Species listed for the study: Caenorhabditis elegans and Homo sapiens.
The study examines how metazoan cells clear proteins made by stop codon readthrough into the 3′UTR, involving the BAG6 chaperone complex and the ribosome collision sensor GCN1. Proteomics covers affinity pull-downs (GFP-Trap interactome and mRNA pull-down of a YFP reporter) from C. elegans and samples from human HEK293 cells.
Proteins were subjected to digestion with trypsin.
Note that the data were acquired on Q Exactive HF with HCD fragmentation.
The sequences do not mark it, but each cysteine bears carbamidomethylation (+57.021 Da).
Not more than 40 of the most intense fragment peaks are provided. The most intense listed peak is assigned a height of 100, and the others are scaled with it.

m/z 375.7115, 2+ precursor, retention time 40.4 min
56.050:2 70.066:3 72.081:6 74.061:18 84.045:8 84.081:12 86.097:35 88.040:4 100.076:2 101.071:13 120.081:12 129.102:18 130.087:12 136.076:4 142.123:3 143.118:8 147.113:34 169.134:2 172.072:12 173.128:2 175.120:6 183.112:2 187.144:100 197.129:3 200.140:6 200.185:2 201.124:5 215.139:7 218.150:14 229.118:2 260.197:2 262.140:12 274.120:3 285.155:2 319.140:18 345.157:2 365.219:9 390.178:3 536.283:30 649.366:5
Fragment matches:
74.061  a1
84.081  imm. K-NH3
86.097  imm. L/I
120.081  imm. F
129.102  y1-H2O
130.087  y1-NH3
147.113  y1
172.072  int(GN)
187.144  a2
197.129  b2-H2O
200.140  y2-H2O
201.124  y2-NH3
215.139  b2
218.150  y2
285.155  int(LGN)
319.140  int(GNF)
365.219  y3
390.178  int(GNFA)
536.283  y5
649.366  y6
Possible sequences:
* TLGNFAK [99%]
Chemical formula: C34H55N9O10 | Precursor error: +1.7 ppm | Neutral mass: 749.408 Da | Termini: one end was not made by the enzyme | Order taken from the database: G3-N4